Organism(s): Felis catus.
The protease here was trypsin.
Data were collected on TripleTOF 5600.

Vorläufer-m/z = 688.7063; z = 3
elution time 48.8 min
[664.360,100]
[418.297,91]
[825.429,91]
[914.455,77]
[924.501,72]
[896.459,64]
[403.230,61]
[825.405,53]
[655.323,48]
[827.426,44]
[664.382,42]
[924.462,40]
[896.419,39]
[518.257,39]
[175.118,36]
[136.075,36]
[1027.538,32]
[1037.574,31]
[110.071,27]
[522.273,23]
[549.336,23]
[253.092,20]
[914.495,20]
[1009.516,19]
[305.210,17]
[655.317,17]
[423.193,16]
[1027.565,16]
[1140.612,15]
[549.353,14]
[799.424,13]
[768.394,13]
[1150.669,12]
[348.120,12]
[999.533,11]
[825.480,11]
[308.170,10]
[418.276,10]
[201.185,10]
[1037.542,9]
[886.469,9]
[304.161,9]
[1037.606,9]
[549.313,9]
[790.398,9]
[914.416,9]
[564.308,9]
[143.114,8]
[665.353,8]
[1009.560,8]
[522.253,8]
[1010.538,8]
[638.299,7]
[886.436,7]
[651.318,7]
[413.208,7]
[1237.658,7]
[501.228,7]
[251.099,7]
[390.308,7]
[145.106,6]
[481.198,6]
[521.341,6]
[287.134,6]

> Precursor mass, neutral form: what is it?
2063.097 Da, obtained as 3 × (m/z − 1.00728).

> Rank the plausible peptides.
[+304.2054]-LMDYSLLVGIHDVER
Estimated confidence: high

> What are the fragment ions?
b3	664.360
b1	418.297
y7	825.429
b5	914.455
y8	924.501
b5-H2O	896.459
y3	403.230
b4	827.426
y4	518.257
y1	175.118
imm Y	136.075
b6	1027.538
y9	1037.574
imm H	110.071
b2	549.336
internal-HD	253.092
b6-H2O	1009.516
whole tag	305.210
y5	655.317
b7	1140.612
y6	768.394
y10	1150.669
internal-GIH	308.170
a5	886.469
y2	304.161
y5-NH3	638.299
y7++	413.208
y4-NH3	501.228
a1	390.308
a2	521.341
y2-NH3	287.134

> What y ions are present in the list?
y1, y2, y3, y4, y5, y6, y7, y8, y9 and y10.

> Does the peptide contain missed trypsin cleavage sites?
No site was missed.

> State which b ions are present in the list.
b1, b2, b3, b4, b5, b6 and b7.

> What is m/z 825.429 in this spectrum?
The peak at m/z 825.429 comes from y7, that is, the last 7 residues (GIHDVER), charge 1+.